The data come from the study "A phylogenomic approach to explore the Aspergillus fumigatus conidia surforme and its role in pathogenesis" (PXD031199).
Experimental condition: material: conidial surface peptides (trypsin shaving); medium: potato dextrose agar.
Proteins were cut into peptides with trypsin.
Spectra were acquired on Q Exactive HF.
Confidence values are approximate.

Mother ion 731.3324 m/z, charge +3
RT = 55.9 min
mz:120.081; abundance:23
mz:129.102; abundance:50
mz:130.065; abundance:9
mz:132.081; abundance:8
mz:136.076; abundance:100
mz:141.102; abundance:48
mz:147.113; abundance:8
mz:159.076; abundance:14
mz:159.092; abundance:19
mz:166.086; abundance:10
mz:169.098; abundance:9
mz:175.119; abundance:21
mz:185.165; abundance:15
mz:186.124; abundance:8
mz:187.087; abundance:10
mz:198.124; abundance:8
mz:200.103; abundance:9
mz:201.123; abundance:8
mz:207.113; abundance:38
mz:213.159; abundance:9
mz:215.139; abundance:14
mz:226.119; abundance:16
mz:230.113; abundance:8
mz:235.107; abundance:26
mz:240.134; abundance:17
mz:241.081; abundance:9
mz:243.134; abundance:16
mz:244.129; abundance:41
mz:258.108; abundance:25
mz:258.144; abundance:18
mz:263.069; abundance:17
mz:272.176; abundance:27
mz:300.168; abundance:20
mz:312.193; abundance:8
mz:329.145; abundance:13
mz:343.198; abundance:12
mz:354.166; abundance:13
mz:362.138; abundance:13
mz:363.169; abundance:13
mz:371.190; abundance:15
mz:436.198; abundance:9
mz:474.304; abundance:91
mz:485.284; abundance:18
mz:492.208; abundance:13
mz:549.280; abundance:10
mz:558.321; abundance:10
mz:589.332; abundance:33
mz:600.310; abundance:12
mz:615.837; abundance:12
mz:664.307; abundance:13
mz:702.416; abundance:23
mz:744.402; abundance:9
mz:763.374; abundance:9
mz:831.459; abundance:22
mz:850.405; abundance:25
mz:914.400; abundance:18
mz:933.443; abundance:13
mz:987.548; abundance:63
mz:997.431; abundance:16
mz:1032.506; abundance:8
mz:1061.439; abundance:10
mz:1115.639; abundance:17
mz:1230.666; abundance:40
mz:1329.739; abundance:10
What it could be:
- IWSSVDMVNVM(ox)SYDLM(ox)NR: 90%
Modifications: oxidation on M11 and oxidation on M16
Elemental formula: C93H146N24O31S3
Calculated mass: 2190.9748 Da
Share of listed intensity explained: 24%
Bond coverage: 7 of 17
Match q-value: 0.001
Order not shown by the fragments: I1-W2, S3-V10, S12-Y13, M16-N17
Fragment matches: Y immonium = 136.076; W immonium = 159.092; y1 = 175.119; a2 = 272.176; b2 = 300.168; y3 = 436.198; y4-CH4SO = 485.284; y4 = 549.280; y5-CH4SO = 600.310; y5 = 664.307; y6-CH4SO = 763.374; y7-CH4SO = 850.405; y7 = 914.400; y8 = 1061.439